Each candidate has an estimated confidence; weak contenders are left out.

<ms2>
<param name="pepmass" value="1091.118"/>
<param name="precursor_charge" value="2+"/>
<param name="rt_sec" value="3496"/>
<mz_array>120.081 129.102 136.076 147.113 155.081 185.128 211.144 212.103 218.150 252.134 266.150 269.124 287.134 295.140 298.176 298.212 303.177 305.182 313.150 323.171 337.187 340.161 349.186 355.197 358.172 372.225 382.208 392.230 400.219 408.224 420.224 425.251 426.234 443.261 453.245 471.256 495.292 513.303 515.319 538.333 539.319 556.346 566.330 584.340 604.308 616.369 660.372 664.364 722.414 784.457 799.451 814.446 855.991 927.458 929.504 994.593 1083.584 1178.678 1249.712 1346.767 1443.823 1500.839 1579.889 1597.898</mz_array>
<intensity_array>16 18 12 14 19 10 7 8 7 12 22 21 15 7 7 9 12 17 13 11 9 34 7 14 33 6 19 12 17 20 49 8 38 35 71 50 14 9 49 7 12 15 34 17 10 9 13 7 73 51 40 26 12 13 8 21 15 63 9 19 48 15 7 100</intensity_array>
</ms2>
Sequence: AGGTALLPGPPAPSPLPATPLSAK (prob. 0.99)
PTMs: none; Theoretical neutral mass: 2180.2205 Da; Intensity explained: 75%; Bonds covered: 16 of 23; Protein: Rho guanine nucleotide exchange factor 18 (ARHGEF18, Q6ZSZ5); Location: 1327-1350; Observed mass: 2180.221 Da; Residues whose order the peaks leave open: A1-T4, P13-S14, P15-L16, P17-A18, P20-L21
Interpreted peaks: 1597.898 y17, 722.414 y15 2+, 453.245 b6-H2O, 1178.678 y12, 784.457 y8, 471.256 b6, 515.319 y5, 420.224 PGPPA internal, 1443.823 y15, 799.451 y17 2+, 443.261 a6, 340.161 b5-H2O, 566.330 b7-H2O, 358.172 b5, 266.150 PPA internal, 269.124 b4-H2O, 994.593 y10, 155.081 PG internal, 1346.767 y14, 129.102 y1-H2O, 584.340 b7, 305.182 y3, 287.134 b4, 1500.839 y16, 556.346 a7, 147.113 y1, 252.134 PGP internal, 855.991 y18 2+, 323.171 GPPA internal, 185.128 AL internal, 616.369 y6, 1249.712 y13, 298.212 ALL internal, 218.150 y2, 1579.889 y17-H2O, 349.186 PGPP internal, 298.176 SPL internal, 211.144 LP internal

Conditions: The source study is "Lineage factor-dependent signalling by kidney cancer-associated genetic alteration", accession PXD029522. The material is from Homo sapiens. Experimental condition: material: cells; health: clear cell renal cell carcinoma; treatment: anti-HIF2A pull-down. Proteins were digested with trypsin. MS instrument: Q Exactive | fragmentation: HCD.